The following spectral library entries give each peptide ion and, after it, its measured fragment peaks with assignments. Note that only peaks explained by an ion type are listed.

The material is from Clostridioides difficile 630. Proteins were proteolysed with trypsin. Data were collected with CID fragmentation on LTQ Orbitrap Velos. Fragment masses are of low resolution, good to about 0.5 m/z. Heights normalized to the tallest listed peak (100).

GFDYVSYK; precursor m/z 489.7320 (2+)
#1 177.04 / 19 <a2>
#2 205.07 / 13 <b2>
#3 310.20 / 3 <y2>
#4 320.13 / 11 <b3>
#5 397.25 / 14 <y3>
#6 480.90 / 31 <precursor-H2O^2>
#7 496.36 / 8 <y4>
#8 582.28 / 12 <b5>
#9 659.41 / 29 <y5>
#10 774.41 / 100 <y6>
#11 832.43 / 3 <b7>
P(correct): 99%

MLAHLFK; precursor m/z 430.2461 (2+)
#1 147.05 / 2 <y1>
#2 217.11 / 43 <a2>
#3 245.07 / 17 <b2>
#4 294.15 / 8 <y2>
#5 308.24 / 4 <y5^2>
#6 316.19 / 5 <b3>
#7 364.82 / 7 <y6^2>
#8 407.28 / 5 <y3>
#9 421.45 / 13 <precursor-H2O^2>
#10 453.28 / 3 <b4>
#11 544.37 / 10 <y4>
#12 545.34 / 3 <y4 M+1>
#13 566.34 / 10 <b5>
#14 567.36 / 2 <b5 M+1>
#15 615.39 / 100 <y5>
#16 616.38 / 22 <y5 M+1>
#17 713.37 / 13 <b6>
#18 714.37 / 3 <b6 M+1>
#19 728.43 / 27 <y6>
#20 729.47 / 7 <y6 M+1>
P(correct): 99%

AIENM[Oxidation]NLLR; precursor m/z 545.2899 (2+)
#1 175.09 / 12 <y1>
#2 185.06 / 13 <b2>
#3 288.23 / 28 <y2>
#4 314.19 / 7 <b3>
#5 401.36 / 7 <y3>
#6 428.31 / 3 <b4>
#7 444.32 / 29 <y7-H2O^2>
#8 453.31 / 83 <y7^2>
#9 509.73 / 12 <y8^2>
#10 515.43 / 16 <y4>
#11 536.52 / 79 <precursor-H2O^2>
#12 575.29 / 10 <b5>
#13 662.48 / 12 <y5>
#14 672.33 / 4 <b6-NH3>
#15 689.41 / 5 <b6>
#16 776.48 / 56 <y6>
#17 777.52 / 6 <y6 M+1>
#18 785.42 / 13 <b7-NH3>
#19 786.48 / 3 <b7-NH3 M+1>
#20 802.43 / 15 <b7>
#21 803.42 / 3 <b7 M+1>
#22 888.49 / 11 <y7-NH3>
#23 898.48 / 11 <b8-NH3>
#24 899.63 / 3 <b8-NH3 M+1>
#25 905.53 / 100 <y7>
#26 906.51 / 22 <y7 M+1>
#27 915.50 / 18 <b8>
#28 916.64 / 3 <b8 M+1>
P(correct): 99%

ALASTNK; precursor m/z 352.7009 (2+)
#1 157.12 / 25 <a2>
#2 185.08 / 30 <b2>
#3 256.10 / 6 <b3>
#4 317.18 / 3 <y6^2>
#5 343.54 / 25 <precursor-H2O^2>
#6 362.23 / 2 <y3>
#7 432.28 / 5 <y4-NH3>
#8 433.25 / 1 <y4-NH3 M+1>
#9 449.24 / 11 <y4>
#10 502.29 / 3 <y5-H2O>
#11 520.29 / 100 <y5>
#12 521.26 / 1 <y5 M+1>
P(correct): 99%